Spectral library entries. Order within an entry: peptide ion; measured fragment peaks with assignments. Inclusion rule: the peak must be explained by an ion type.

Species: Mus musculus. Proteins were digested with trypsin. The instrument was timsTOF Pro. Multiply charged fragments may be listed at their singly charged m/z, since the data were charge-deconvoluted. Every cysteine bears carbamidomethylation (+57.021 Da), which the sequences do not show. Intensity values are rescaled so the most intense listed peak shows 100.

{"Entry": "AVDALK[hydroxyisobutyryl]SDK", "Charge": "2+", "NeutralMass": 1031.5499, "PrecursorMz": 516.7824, "peaks": [[286.143, 2, "b3"], [349.170, 5, "y3"], [357.181, 4, "b4"], [507.781, 2, "prec-H2O++"], [563.303, 16, "y4"], [676.387, 17, "y5"], [747.425, 24, "y6"], [771.433, 2, "b7"], [862.451, 100, "y7"], [961.520, 4, "y8"], [1032.552, 26, "prec"]]}
Estimated confidence: 0.90